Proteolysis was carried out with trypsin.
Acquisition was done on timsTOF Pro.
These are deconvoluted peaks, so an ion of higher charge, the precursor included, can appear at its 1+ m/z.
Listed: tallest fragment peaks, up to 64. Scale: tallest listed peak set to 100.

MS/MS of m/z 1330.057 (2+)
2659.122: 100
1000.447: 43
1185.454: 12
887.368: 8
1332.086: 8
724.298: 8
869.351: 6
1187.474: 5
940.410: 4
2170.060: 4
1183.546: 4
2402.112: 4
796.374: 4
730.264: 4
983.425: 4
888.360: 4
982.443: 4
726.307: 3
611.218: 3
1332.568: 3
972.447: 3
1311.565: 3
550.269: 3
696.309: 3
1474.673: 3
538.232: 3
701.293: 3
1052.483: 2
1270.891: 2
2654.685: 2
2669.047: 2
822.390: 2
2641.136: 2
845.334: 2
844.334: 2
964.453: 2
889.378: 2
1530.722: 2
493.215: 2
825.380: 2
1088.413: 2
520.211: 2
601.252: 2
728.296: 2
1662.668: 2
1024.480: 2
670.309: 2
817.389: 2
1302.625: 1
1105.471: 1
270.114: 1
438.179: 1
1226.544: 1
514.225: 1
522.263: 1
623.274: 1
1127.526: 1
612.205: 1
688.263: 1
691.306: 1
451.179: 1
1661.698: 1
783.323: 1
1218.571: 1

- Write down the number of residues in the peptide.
  Length: 22 residues.

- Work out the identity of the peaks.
  438.18: y(3), 601.25: y(4), 844.33: y(7), 1088.41: y(9), 1185.45: y(10), 451.18: b(4), 611.22: b(5), 724.30: b(6), 887.37: b(7), 1000.45: b(8), 1226.54: b(10), 1474.67: b(12), 869.35: b(7)-18, 982.44: b(8)-18, 696.31: a(6), 972.45: a(8), 2659.12: precursor, 538.23: internal TYC[+57.0215]L, 550.27: internal C[+57.0215]LYL, 845.33: y(7)+i

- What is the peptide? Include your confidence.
  GETYC[+57.0215]LYLPETFPEDGGEYMC[+57.0215]K (99%)

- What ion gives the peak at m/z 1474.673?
  It is b(12) at m/z 1474.673: the first 12 residues (GETYCLYLPETF), charge 1+.

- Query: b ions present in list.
  b4, b5, b6, b7, b8, b10 and b12.

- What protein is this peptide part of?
  Nexilin (NEXN, Q0ZGT2), residues 634 to 655.

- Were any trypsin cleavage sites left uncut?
  No missed cleavages.